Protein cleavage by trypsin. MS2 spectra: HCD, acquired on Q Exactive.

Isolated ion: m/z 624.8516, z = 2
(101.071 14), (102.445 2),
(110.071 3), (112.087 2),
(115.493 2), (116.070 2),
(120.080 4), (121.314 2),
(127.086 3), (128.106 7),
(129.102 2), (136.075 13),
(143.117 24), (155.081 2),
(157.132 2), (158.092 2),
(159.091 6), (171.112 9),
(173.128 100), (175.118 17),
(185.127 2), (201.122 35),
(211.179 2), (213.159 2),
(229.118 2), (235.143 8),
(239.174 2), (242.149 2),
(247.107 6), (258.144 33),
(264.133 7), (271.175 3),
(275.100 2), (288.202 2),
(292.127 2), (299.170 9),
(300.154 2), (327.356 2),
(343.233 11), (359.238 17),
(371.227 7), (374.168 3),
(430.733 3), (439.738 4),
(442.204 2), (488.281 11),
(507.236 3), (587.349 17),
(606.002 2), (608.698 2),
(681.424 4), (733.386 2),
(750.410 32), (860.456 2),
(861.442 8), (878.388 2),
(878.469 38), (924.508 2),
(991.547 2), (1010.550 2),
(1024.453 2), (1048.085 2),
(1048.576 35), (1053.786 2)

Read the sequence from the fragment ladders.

From precursor m/z 624.8516 and charge 2+, the neutral mass comes to 1247.689 Da.

We read the y series from the C-terminus, starting from water plus a proton (19.018):
y1 175.118: +156.100 = R
y2 288.202: +113.084 = L/I
y3 359.238: +71.036 = A
y4 488.281: +129.043 = E
y5 587.349: +99.068 = V
y6 750.410: +163.061 = Y
y7 878.469: +128.059 = Q
y8 991.547: +113.078 = L/I
y9 1048.576: +57.029 = G
The gap from the last y ion to the whole peptide (MH+) is 200.12, which corresponds to a gap that could be L/I + S, or T + V

b ions read from the N-terminal end; the starting point is a proton (1.007):
b2 201.122: +200.115 = a gap that could be L/I + S, or T + V
b3 258.144: +57.022 = G
b4 371.227: +113.083 = L/I

Putting the steps together: [200.115]GLQYVEALR. This is not a full sequence. Each L may be isoleucine.

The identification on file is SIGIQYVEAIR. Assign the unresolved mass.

- SI: calculated 200.116, observed 200.115
Total: 1247.687 Da calculated, 1247.689 Da from the precursor.

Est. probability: 99%
Fragment assignments:
101.071: Q immonium
112.087: R-NH3 immonium
136.075: Y immonium
143.117: int(IG-CO)
157.132: int(AI-CO)
158.092: y1-NH3
171.112: int(IG)
173.128: a2
175.118: y1
185.127: int(AI)
201.122: b2
229.118: int(VE)
242.149: int(IQ)
258.144: b3
264.133: int(QY-CO)
271.175: y2-NH3
288.202: y2
292.127: int(QY)
299.170: int(GIQ)
300.154: int(VEA)
343.233: a4
359.238: y3
371.227: b4
430.733: y7-H2O²⁺
439.738: y7²⁺
488.281: y4
587.349: y5
733.386: y6-NH3
750.410: y6
860.456: y7-H2O
861.442: y7-NH3
878.469: y7
991.547: y8
1048.576: y9